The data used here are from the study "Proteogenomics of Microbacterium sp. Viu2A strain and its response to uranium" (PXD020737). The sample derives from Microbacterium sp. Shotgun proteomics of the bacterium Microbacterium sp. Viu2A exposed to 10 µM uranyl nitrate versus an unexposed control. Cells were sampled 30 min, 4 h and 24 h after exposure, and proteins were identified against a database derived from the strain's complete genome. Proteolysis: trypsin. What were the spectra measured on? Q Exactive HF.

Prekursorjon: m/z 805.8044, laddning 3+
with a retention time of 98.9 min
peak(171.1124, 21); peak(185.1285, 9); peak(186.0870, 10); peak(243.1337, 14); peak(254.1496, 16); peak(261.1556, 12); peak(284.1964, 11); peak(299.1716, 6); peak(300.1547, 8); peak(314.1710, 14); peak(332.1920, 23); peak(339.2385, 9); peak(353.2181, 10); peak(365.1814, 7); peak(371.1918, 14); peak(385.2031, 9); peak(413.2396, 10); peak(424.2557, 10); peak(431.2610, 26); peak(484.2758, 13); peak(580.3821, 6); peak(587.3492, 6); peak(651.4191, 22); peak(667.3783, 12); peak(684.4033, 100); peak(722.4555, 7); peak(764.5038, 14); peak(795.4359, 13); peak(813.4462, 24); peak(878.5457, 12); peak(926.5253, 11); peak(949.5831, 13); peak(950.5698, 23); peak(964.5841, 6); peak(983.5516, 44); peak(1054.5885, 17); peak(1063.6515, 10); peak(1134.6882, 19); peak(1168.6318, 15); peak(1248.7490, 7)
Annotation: 684.40 is y(7); 983.55 is y(10); 431.26 is y(4); 813.45 is y(8); 950.57 is b(9); 332.19 is y(3); 651.42 is PLKQIA internal; 171.11 is b(2); 1134.69 is b(11); 1054.59 is y(11); 254.15 is PGV internal; 1168.63 is y(12); 371.19 is AGLE internal; 314.17 is AIE internal; 243.13 is IE internal; 795.44 is y(8)-18; 484.28 is b(5); 261.16 is y(2); 667.38 is y(7)-17; 926.53 is y(9); 284.20 is b(3); 353.22 is PGVV internal; 424.26 is PGVVA internal; 186.09 is NA internal; 1063.65 is b(10); 413.24 is b(4); 185.13 is AI internal; 339.24 is PLK internal; 300.15 is GLE internal; 587.35 is y(6); 580.38 is PLKQI internal; 299.17 is ALN internal
Assignment: VAIEAPLKQIALNAGLEPGVVANK
Probability: 0.99
Other contenders: none
Molecular formula: C109H187N29O32
Precursor error: +0.7 ppm
Backbone bonds with an ion: 17 of 23
Precursor neutral mass: 2414.391 Da
Residues whose order the peaks leave open: V1-A2, P6-Q9, G19-V20, N23-K24